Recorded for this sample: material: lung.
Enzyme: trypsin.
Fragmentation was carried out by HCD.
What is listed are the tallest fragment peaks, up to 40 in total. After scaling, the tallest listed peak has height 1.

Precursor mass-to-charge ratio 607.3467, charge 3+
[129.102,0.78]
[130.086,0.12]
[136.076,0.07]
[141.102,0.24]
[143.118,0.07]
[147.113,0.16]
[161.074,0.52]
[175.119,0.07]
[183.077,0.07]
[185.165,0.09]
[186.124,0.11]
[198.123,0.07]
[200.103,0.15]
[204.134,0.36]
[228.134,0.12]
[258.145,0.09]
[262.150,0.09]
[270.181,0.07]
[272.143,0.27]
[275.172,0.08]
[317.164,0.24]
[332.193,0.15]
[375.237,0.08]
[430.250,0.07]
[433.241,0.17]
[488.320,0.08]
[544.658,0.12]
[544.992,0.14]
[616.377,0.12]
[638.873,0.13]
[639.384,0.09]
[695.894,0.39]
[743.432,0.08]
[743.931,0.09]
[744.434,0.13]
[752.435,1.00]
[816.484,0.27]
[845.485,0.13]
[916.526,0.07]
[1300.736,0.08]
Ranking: {"(cam)-MKLNFSGLRALVTGAGK": 0.80, "M(cam)KLNFSGLRALVTGAGK": 0.10}
The peaks do not settle the modification site.
Explained peaks (top candidate):
752.435  y_15^2
129.102  y_1-18
161.074  a_1
695.894  y_14^2
204.134  y_2
816.484  y_16^2
317.164  b_2
433.241  y_5
147.113  y_1
332.193  y_4
544.992  y_16^3 M+1
744.434  y_15-18^2 M+2
638.873  y_13^2
544.658  y_16^3
130.086  y_1-17
228.134  LN internal
186.124  y_2-18
258.145  y_3-17
743.931  y_15-18^2 M+1
743.432  y_15-18^2
275.172  y_3
430.250  b_3